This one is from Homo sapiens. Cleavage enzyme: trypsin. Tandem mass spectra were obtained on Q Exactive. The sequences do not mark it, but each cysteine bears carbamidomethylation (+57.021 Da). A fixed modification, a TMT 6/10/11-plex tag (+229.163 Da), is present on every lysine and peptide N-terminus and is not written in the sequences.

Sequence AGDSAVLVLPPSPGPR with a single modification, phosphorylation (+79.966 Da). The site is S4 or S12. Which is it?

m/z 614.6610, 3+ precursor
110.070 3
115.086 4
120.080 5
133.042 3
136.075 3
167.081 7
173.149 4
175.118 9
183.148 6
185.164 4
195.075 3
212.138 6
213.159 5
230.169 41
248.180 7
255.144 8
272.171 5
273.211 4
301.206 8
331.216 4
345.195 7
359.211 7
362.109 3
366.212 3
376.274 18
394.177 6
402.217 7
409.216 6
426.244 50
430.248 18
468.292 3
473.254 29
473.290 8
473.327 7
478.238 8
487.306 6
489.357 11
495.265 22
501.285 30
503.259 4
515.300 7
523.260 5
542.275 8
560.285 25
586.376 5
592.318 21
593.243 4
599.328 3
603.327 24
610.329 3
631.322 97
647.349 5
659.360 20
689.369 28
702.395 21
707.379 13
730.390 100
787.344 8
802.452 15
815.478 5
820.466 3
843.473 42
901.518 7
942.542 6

Modification site S12, peptide AGDSAVLVLPPS(+79.97)PGPR. With the modification on S12 there is a fit to b5 at 631.322, b6 at 730.390 and b7 at 843.473; with it on S4 there is not.

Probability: 0.99
Peaks accounted for: 730.39 b6; 631.32 b5; 426.24 y4; 843.47 b7; 230.17 cleaved tag; 473.25 b3; 689.37 y7-H3PO4; 560.29 b4; 603.33 a5; 495.27 y5-H3PO4; 592.32 y6-H3PO4; 702.40 a6; 802.45 y8-H3PO4; 175.12 y1; 301.21 b1; 787.34 y7; 542.28 b4-H2O; 255.14 y2-NH3; 901.52 y9-H3PO4; 394.18 y7++; 942.54 b8; 409.22 y4-NH3; 272.17 y2; 815.48 a7; 213.16 VL internal; 185.16 VL-CO internal; 273.21 a1; 593.24 y5; 362.11 PPS(+79.97) internal